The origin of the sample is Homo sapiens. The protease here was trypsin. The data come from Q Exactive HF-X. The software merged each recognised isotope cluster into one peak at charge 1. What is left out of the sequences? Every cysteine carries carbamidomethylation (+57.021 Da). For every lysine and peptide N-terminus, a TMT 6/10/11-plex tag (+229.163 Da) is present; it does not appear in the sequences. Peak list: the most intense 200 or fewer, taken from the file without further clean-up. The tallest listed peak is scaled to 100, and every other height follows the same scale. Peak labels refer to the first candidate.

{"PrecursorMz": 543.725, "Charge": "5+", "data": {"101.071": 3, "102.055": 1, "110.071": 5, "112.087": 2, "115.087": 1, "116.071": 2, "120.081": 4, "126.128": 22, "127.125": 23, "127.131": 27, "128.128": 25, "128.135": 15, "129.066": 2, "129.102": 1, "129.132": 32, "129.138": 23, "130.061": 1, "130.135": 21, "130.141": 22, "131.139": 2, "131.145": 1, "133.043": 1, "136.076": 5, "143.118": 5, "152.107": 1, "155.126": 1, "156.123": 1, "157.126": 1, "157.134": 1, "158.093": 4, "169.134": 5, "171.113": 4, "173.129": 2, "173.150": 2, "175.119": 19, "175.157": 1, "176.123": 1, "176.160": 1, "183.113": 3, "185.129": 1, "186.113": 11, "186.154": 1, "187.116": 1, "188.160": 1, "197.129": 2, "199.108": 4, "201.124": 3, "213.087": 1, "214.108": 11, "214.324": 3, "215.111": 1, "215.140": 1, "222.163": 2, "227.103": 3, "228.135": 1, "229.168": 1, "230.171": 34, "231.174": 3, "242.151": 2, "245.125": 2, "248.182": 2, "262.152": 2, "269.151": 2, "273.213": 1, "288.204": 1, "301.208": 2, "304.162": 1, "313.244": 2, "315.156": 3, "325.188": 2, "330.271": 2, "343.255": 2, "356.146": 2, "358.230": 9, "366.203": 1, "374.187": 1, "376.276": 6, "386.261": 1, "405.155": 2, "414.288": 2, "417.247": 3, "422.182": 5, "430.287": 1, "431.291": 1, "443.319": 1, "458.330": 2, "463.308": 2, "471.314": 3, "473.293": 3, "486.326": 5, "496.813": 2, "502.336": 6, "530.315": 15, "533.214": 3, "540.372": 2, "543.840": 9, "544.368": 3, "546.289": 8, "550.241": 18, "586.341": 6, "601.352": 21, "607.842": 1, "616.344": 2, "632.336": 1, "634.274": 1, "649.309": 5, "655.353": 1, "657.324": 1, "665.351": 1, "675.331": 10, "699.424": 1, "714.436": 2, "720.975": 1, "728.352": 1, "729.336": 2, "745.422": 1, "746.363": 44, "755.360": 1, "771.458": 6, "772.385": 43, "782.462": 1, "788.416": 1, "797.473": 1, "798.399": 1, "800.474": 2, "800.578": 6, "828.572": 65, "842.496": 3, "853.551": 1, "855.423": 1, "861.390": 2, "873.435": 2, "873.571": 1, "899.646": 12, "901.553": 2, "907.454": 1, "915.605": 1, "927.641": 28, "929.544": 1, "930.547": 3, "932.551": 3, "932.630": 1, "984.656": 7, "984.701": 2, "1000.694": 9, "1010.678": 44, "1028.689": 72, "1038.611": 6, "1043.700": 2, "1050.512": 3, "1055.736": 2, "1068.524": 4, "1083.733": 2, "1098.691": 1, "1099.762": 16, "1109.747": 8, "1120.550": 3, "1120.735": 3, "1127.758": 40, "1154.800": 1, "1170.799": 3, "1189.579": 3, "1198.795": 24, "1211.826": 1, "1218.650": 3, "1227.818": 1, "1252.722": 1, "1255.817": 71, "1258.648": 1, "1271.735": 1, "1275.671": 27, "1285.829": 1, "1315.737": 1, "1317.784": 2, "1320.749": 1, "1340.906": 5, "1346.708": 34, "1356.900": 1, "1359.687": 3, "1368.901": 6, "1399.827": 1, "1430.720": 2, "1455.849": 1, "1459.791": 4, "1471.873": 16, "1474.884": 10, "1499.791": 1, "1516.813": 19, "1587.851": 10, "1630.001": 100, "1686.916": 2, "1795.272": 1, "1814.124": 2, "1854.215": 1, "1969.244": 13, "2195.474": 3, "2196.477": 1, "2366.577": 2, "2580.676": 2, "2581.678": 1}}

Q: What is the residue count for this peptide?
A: It has 20 residues.

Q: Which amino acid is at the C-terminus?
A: Arginine, R.

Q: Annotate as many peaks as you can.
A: 175.119 y1; 262.152 y2; 422.182 y3; 550.241 y4; 649.309 y5; 746.363 y6; 861.390 y7; 1218.650 y8; 1275.671 y9; 1346.708 y10; 1459.791 y11; 1516.813 y12; 1587.851 y13; 1686.916 y14; 301.208 b1; 358.230 b2; 471.314 b3; 828.572 b4; 927.641 b5; 1028.689 b6; 1127.758 b7; 1198.795 b8; 1255.817 b9; 1368.901 b10; 1854.215 b13; 1969.244 b14; 158.093 y1-NH3; 245.125 y2-NH3; 405.155 y3-NH3; 533.214 y4-NH3; 728.352 y6-H2O; 729.336 y6-NH3; 1258.648 y9-NH3; 1499.791 y12-NH3; 1010.678 b6-H2O; 1109.747 b7-H2O; 273.213 a1; 443.319 a3; 800.578 a4; 899.646 a5; 1000.694 a6; 1099.762 a7; 1170.799 a8; 1227.818 a9; 1340.906 a10; 129.066 internal AG; 143.118 internal GI-CO; 157.134 internal LA-CO; 169.134 internal PV-CO; 171.113 internal GI; 173.129 internal VT-CO; 183.113 internal VT-H2O; 185.129 internal LA; 197.129 internal PV; 201.124 internal VT; 213.087 internal DP; 228.135 internal VQ; 242.151 internal AGL; 325.188 internal PVQ; 473.293 internal KD; 486.326 internal AGK; 530.315 internal GKD; 601.352 internal AGKD; 101.071 Q immonium; 112.087 R-NH3 immonium; 133.043 C(cam) immonium; 230.171 tag ion; 126.128 reporter; 127.125 reporter; 127.131 reporter; 128.128 reporter; 128.135 reporter; 129.132 reporter; 129.138 reporter; 130.135 reporter; 130.141 reporter; 131.139 reporter; 131.145 reporter; 176.123 y1 iso1; 231.174 tag ion iso1

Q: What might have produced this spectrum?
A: AGIKVTVAGLAGKDPVQCSR
Estimated confidence: high

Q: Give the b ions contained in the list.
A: b1, b2, b3, b4, b5, b6, b7, b8, b9, b10, b13 and b14.

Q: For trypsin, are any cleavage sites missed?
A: After K4 and K13; 2 in total.

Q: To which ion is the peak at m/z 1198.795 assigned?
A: m/z 1198.795 represents b8, namely the first 8 residues (AGIKVTVA), charge 1+.

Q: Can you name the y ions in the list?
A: y1, y2, y3, y4, y5, y6, y7, y8, y9, y10, y11, y12, y13 and y14.